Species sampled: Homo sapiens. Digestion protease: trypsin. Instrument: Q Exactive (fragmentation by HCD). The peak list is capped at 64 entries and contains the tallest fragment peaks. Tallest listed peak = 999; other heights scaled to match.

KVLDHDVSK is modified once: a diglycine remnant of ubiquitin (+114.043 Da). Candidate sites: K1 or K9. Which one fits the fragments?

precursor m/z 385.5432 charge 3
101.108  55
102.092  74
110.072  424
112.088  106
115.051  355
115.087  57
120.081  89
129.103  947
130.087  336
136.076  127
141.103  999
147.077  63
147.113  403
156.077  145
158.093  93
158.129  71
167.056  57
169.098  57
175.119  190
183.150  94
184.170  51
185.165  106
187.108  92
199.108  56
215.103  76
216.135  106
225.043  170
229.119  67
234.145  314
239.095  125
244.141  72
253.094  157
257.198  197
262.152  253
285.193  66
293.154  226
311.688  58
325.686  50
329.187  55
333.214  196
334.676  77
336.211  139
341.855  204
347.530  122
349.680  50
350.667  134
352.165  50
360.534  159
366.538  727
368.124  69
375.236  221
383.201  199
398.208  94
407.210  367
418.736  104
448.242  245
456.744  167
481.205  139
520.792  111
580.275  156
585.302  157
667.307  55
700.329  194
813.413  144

K1 bears the modification, and the peptide is K[GG]VLDHDVSK. The evidence from y1 at 147.113, y2 at 234.145 and y7(2+) at 407.210 fits K1 and not K9.

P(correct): 99%
Labelled peaks: y1 (147.113), y2 (234.145), y3 (333.214), y4 (448.242), y5 (585.302), y5(2+) (293.154), y6 (700.329), y6(2+) (350.667), y7 (813.413), y7(2+) (407.210), y8(2+) (456.744), y1-H2O (129.103), y1-NH3 (130.087), y2-H2O (216.135), y7-H2O(2+) (398.208), HDV internal (352.165), DHD internal (368.124), LDHD internal (481.205), imm. K (101.108), imm. H (110.072)